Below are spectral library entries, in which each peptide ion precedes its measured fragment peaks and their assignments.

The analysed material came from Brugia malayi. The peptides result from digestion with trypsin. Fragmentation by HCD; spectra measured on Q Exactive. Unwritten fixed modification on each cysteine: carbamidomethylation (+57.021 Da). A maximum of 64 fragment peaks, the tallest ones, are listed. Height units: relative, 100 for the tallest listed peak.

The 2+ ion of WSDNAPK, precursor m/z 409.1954
639.53 2;
631.30 29 (y6);
573.26 2;
557.20 3 (b5-NH3);
544.27 8 (y5);
529.20 2;
512.18 2;
496.31 2;
486.16 3 (b4-NH3);
436.26 2;
429.24 9 (y4);
412.22 3 (y4-NH3);
400.68 42 (parent-NH3²⁺);
400.21 3;
388.15 3 (SDNA internal);
372.12 2;
354.11 3;
335.10 2;
328.15 7;
317.11 7 (SDN internal);
315.20 6 (y3);
291.90 2;
274.12 2 (b2);
271.03 7;
257.09 9;
246.17 3;
244.16 56 (y2);
230.08 6 (DN internal);
229.10 2;
229.00 13;
226.15 14 (y2-H2O);
209.13 3;
203.07 4 (SD internal);
198.09 2;
187.09 2;
185.05 2 (SD-H2O internal);
175.12 6;
173.13 2;
170.06 79;
160.08 8;
159.09 100 (immonium W);
159.08 3;
158.09 3;
157.06 3;
156.08 3;
152.06 2;
147.11 19 (y1);
143.12 3;
142.06 7;
141.07 2;
132.08 47;
132.08 3;
130.09 10 (y1-NH3);
130.06 44;
129.10 20 (y1-H2O);
129.07 3;
127.61 2;
120.08 2;
117.06 3;
115.09 2;
115.05 6;
115.05 2;
102.06 4;
101.11 2 (immonium K)
Chance of being right: 99%

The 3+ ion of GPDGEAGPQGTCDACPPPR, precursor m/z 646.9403
1158.42 6;
1065.47 6;
934.15 6;
931.69 6;
897.67 6;
821.37 9;
812.37 10 (y7);
809.33 6 (b9);
750.34 10;
749.41 6;
697.34 8 (y6);
640.96 6;
626.30 12 (y5);
564.29 7;
538.06 6;
527.20 6 (b6);
526.88 5;
524.92 5;
466.28 100 (y4);
458.37 5;
456.17 9 (b5);
369.22 23 (y3);
322.12 5;
314.47 5;
308.84 5;
276.06 6 (CD internal);
272.17 9 (y2);
270.11 9 (b3);
260.04 5;
257.51 5;
255.14 9 (y2-NH3);
244.09 7;
233.64 31 (y4²⁺);
229.12 9;
223.65 5;
220.94 5;
201.12 10;
191.31 5;
175.12 21 (y1);
171.86 6;
164.21 5;
155.08 9 (b2);
142.57 5;
133.04 30 (immonium C(cam));
127.09 8 (a2);
115.09 6;
102.05 9 (immonium E)
Chance of being right: 99%

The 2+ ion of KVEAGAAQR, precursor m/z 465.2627
801.42 32 (y8);
730.39 9;
729.39 5;
702.35 56 (y7);
684.34 5 (y7-H2O);
573.31 28 (y6);
502.27 13 (y5);
456.75 7 (parent-NH3²⁺);
445.25 2 (y4);
382.17 2;
374.22 4 (y3);
357.19 3 (y3-NH3);
340.16 4;
339.20 2 (b3-H2O);
329.15 3 (EAGA internal);
311.14 7;
286.15 8 (y2-NH3);
283.14 5;
271.14 4 (AAQ internal);
269.12 4;
268.14 4;
258.11 3 (EAG internal);
244.17 3;
243.15 4;
232.11 5;
229.12 3;
228.17 6 (b2);
227.10 3;
226.12 5;
212.10 4;
211.14 3 (b2-NH3);
210.16 5 (b2-H2O);
201.12 4;
201.09 3;
200.18 3 (a2);
200.10 15 (AGA internal);
199.14 4;
195.11 3;
186.12 5;
183.15 16;
183.08 9;
175.12 23 (y1);
171.15 14;
159.08 3;
158.09 6 (y1-NH3);
155.08 6;
147.11 4;
147.08 3;
141.10 3;
141.07 3;
138.13 3;
136.08 3;
130.09 3;
129.10 100;
129.07 5;
127.09 3;
122.07 4;
116.07 6;
115.09 4;
112.09 4 (immonium R-NH3);
110.07 5;
102.06 3 (immonium E);
101.11 6 (a1);
101.07 6 (immonium Q)
Chance of being right: 99%